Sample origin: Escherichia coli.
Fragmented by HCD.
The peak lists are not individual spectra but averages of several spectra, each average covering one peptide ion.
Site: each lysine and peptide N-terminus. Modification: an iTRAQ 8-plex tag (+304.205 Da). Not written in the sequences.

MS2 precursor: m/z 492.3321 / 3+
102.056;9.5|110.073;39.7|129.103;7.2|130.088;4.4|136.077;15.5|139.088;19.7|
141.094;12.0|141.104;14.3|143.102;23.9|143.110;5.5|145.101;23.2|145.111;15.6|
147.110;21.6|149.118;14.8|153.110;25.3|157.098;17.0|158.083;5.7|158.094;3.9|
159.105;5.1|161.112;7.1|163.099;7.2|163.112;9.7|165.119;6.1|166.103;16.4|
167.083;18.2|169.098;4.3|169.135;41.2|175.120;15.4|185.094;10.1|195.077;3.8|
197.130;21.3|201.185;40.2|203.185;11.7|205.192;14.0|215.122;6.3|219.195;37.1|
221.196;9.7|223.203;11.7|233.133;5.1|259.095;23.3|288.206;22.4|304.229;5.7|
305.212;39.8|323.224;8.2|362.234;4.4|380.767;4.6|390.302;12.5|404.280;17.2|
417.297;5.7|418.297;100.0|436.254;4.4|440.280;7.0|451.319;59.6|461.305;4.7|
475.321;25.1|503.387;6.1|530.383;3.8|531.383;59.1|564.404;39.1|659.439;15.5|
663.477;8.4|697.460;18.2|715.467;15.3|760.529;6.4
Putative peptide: ILPSPVIK
ID confidence: confident
Monoisotopic mass: 1473.9744 Da | Cleavages seen: 6 of 7
Interpreted peaks: y1 = 451.319 | y2 = 564.404 | y3 = 663.477 | y4 = 760.529 | y4++ = 380.767 | b1 = 418.297 | b2 = 531.383 | b4 = 715.467 | b4-H2O = 697.460 | a1 = 390.302 | a2 = 503.387 | whole tag = 305.212